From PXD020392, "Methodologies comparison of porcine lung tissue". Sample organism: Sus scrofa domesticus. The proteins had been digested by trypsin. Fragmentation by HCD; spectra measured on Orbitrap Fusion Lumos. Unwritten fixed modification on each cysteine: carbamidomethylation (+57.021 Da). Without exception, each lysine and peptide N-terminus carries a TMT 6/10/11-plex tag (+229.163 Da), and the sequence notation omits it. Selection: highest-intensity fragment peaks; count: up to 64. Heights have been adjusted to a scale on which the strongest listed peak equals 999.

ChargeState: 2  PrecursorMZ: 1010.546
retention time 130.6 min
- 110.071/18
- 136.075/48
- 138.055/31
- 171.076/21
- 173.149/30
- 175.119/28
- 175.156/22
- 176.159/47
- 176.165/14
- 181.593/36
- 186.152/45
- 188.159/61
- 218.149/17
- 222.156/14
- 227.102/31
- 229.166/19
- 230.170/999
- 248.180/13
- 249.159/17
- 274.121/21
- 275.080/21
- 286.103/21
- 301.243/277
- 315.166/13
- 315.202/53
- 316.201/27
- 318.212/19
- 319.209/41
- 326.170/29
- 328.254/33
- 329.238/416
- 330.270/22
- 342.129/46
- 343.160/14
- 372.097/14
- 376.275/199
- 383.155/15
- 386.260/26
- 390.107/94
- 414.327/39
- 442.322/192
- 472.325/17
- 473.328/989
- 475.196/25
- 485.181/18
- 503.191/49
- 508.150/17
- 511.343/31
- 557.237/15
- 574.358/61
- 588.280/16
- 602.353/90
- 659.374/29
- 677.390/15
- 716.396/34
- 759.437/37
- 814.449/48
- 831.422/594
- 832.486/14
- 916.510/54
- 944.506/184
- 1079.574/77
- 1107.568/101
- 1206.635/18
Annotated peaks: 376.275 is y1, 473.328 is y2, 814.449 is y5, 329.238 is b1, 442.322 is b2, 602.353 is b3, 659.374 is b4, 716.396 is b5, 831.422 is b6, 944.506 is b7, 1107.568 is b8, 1206.635 is b9, 301.243 is a1, 414.327 is a2, 574.358 is a3, 916.510 is a7, 1079.574 is a8, 227.102 is internal PE, 274.121 is internal LC, 275.080 is internal CGG, 326.170 is internal VPE, 342.129 is internal PED, 343.160 is internal GGDL, 390.107 is internal CGGD, 136.075 is immonium Y, 230.170 is cleaved tag
Peptide matches: {"VLCGGDLYVPEDPK": "99%"}
Formula: C85[13C]8H148N18[15N]2O27S
Share of listed intensity explained: 83%
Bond coverage: 11 of 13
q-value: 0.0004
Taxon: Sus scrofa